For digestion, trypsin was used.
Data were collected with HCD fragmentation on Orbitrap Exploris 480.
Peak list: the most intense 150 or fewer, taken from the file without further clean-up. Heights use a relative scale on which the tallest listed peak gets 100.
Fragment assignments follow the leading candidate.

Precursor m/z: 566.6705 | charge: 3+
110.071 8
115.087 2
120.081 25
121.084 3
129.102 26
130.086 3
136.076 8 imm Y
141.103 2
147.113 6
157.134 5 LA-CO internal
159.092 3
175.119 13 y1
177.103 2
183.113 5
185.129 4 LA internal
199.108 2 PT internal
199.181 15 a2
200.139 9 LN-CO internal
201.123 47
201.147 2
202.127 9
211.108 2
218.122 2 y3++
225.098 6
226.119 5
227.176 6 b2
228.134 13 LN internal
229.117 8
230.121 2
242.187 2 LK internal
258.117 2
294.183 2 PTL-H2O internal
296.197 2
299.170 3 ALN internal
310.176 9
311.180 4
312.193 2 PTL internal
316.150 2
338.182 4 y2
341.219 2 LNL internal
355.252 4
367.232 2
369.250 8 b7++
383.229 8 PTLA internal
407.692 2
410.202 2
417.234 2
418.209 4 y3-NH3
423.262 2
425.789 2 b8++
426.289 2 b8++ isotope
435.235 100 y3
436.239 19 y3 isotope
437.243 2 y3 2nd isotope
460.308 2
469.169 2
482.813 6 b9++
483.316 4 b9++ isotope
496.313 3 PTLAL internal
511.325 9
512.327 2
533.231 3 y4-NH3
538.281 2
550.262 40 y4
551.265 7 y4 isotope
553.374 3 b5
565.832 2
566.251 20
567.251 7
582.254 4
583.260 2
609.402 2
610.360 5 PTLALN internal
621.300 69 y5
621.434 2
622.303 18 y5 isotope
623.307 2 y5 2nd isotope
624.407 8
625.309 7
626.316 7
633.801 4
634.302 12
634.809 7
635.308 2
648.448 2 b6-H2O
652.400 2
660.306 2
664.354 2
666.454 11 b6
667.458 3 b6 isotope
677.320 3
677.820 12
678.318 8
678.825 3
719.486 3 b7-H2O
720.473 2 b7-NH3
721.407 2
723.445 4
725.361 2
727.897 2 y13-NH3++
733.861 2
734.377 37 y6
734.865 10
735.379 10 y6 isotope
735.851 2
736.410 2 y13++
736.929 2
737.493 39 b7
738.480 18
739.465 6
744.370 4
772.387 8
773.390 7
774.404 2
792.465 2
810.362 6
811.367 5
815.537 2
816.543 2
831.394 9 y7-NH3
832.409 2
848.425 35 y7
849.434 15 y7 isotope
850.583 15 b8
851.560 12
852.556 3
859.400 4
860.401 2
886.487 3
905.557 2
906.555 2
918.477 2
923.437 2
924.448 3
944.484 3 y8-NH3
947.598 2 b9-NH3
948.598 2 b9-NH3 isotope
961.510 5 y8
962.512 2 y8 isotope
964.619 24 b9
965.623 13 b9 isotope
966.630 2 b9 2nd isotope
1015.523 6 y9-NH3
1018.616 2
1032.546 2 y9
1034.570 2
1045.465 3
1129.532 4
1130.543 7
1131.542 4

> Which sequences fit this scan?
LLKPTLALNLADPYR (0.99)

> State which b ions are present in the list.
b2, b5, b6, b7, b8 and b9.

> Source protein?
Transcription factor JunB (Junb, P09450), residues 34 to 48.